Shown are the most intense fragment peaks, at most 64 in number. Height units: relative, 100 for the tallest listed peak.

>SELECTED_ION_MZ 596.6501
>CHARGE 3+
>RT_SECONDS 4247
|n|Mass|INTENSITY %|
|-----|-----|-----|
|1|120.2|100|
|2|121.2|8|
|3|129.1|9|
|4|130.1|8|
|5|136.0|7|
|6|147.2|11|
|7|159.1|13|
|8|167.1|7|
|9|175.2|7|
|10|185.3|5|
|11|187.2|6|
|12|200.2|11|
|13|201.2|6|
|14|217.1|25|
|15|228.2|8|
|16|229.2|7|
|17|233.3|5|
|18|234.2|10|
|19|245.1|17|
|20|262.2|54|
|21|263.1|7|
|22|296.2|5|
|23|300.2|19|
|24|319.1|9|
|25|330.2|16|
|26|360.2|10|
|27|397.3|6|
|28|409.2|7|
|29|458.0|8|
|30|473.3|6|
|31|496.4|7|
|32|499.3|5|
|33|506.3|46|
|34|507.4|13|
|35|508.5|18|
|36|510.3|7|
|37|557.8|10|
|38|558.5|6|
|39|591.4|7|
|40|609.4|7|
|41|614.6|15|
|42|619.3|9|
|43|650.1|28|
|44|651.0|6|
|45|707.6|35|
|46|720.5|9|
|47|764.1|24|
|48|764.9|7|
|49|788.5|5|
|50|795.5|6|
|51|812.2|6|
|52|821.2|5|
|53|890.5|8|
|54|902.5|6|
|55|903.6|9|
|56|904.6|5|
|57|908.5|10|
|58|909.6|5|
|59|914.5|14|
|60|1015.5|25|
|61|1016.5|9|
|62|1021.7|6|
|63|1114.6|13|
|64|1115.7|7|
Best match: FNLDALVTH[Carbamidomethyl]TLPFDK [90%]
Modifications: carbamidomethylation on H9; Chemical formula: C83H126N20O24; Calculated monoisotopic mass: 1786.9254 Da; Precursor mass error: +1.7 ppm; Cleavages seen: 12 of 14; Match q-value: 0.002; Taxon: Homo sapiens; Observed mass: 1786.928 Da; Order not fixed by the main ion series: N2-L3, F13-D14
Identified fragments: 120.2: immonium F, 129.1: y(1)-H2O, 147.2: y(1), 234.2: a(2), 245.1: b(2)-NH3 or y(2)-NH3, 262.2: y(2) or b(2), 409.2: y(3), 458.0: y(7)²⁺, 473.3: b(4)-NH3, 499.3: y(8)-H2O²⁺, 506.3: y(4), 507.4: y(4) isotope, 508.5: y(8)²⁺, 557.8: y(9)²⁺, 614.6: y(10)²⁺, 619.3: y(5), 650.1: y(11)²⁺, 707.6: y(12)²⁺, 720.5: y(6), 764.1: b(13)²⁺ or y(13)²⁺, 821.2: y(14)²⁺, 914.5: y(7), 1015.5: y(8), 1016.5: y(8) isotope, 1114.6: y(9), 1115.7: y(9) isotope

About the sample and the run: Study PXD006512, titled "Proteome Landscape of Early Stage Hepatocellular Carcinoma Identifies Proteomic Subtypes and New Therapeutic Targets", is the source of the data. The origin of the sample is Homo sapiens. Cleaved with trypsin. Measured on Orbitrap Fusion (HCD). The fragment scans are low resolution (about ±0.5 m/z).